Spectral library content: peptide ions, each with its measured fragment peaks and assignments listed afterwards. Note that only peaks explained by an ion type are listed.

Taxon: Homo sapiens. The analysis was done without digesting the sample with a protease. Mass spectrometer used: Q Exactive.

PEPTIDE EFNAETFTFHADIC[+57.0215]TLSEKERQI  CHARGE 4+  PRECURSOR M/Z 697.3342
<pre>
102.055  0.09 "a1"
110.071  0.10 "imm(H)"
120.081  0.33 "imm(F)"
133.042  0.07 "imm(C(cam))"
158.092  0.07 "int NA-CO"
186.088  0.06 "int NA"
249.123  0.31 "a2"
259.107  0.15 "b2-H2O"
277.118  0.05 "b2"
373.150  0.40 "b3-H2O"
444.187  0.08 "b4-H2O"
567.283  0.07 "y14^3+"
649.993  0.06 "y16^3+"
673.396  0.06 "y5"
799.382  0.09 "y20^3+"
802.432  0.06 "y6"
889.474  0.19 "y7"
1562.776  0.15 "y13"
1699.838  0.42 "y14"
1846.896  0.28 "y15"
1947.945  0.46 "y16"
2094.996  0.37 "y17"
2196.042  1.00 "y18"
2308.099  0.30 "y19-NH3"
2325.112  0.55 "y19"
2396.162  0.36 "y20"
2510.172  0.17 "y21"
</pre>
P(correct): 99%